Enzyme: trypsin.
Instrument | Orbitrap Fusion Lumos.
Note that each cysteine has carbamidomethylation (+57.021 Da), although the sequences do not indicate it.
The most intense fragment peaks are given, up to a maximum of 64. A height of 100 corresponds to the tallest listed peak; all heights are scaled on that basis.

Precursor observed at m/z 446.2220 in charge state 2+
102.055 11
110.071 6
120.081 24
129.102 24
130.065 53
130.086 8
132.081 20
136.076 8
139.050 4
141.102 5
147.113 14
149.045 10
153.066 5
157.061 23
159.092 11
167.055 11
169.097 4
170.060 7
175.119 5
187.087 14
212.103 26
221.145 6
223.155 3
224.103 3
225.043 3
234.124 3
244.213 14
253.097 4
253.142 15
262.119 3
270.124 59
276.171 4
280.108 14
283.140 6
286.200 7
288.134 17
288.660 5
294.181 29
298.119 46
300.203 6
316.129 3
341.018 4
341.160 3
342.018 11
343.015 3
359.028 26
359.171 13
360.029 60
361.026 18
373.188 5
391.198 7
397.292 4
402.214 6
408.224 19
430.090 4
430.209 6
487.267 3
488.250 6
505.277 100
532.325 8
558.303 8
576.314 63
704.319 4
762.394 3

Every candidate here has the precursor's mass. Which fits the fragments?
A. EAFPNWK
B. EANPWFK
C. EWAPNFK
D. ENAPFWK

(C)

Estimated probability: 99%
What each peak is:
* 102.055 = a1
* 120.081 = imm F
* 129.102 = y1-H2O
* 130.086 = y1-NH3
* 141.102 = int AP-CO
* 147.113 = y1
* 159.092 = imm W
* 169.097 = int AP
* 212.103 = int PN
* 234.124 = int NF-CO
* 253.142 = y4 2+
* 262.119 = int NF
* 276.171 = y2-H2O
* 283.140 = int APN
* 288.134 = a2
* 288.660 = y5 2+
* 294.181 = y2
* 298.119 = b2-H2O
* 316.129 = b2
* 359.171 = a3
* 373.188 = y6-NH3 2+
* 391.198 = y3-NH3
* 408.224 = y3
* 430.209 = int APNF
* 487.267 = y4-H2O
* 488.250 = y4-NH3
* 505.277 = y4
* 576.314 = y5
* 762.394 = y6